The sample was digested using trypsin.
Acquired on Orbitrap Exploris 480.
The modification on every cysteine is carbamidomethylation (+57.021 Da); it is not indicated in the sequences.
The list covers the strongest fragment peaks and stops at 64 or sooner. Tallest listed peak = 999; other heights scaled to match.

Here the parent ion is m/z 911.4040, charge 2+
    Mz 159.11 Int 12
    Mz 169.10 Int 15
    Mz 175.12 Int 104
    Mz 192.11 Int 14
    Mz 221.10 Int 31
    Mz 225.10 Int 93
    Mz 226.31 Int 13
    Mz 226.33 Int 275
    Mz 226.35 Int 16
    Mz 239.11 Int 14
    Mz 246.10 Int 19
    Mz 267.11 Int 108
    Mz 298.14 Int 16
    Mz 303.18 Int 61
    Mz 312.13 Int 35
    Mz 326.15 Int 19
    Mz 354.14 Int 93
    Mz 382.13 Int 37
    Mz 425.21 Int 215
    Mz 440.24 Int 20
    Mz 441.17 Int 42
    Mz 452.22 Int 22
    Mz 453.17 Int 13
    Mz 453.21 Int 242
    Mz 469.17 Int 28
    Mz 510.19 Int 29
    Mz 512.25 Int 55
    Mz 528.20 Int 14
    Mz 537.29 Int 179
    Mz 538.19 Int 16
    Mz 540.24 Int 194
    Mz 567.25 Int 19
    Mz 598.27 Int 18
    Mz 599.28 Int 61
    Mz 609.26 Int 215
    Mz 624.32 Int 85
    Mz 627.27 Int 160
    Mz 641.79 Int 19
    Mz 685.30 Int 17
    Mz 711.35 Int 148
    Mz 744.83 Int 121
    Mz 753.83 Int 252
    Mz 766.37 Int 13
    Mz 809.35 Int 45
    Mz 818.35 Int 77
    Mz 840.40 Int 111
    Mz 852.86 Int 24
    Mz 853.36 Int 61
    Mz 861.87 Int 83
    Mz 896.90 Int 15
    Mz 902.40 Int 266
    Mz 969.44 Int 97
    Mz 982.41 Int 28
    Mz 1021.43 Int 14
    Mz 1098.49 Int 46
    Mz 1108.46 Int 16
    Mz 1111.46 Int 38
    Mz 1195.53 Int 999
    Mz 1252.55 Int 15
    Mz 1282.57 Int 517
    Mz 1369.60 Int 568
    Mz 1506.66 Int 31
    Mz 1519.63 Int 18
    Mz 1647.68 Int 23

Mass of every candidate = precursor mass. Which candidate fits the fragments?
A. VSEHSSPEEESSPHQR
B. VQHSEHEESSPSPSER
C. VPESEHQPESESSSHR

Option A: VSEHSSPEEESSPHQR. Matched ions (b and y): 27 for A, 4 for B and 3 for C.

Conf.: 0.99
Assigned peaks:
1195.53: y10
1369.60: y12
1282.57: y11
902.40: precursor-H2O 2+
753.83: y13 2+
453.21: b4
425.21: a4
609.26: b6-H2O
540.24: b5
537.29: y4
627.27: b6
711.35: y6
744.83: y13-H2O 2+
840.40: y7
267.11: int(EH)
175.12: y1
969.44: y8
354.14: int(SEH)
225.10: int(HS)
624.32: y5
861.87: y15 2+
818.35: y14 2+
303.18: y2
853.36: b8
599.28: a6
512.25: a5
1098.49: y9
809.35: y14-H2O 2+
441.17: int(SEHS)
1111.46: b10
312.13: int(HSS)
1506.66: y13
982.41: b9
852.86: y15-H2O 2+
1647.68: b15
440.24: y3
641.79: y11 2+
1519.63: b14
598.27: y10 2+
685.30: y12 2+
298.14: b3-H2O
169.10: b2-H2O
239.11: int(EH-CO)
159.11: a2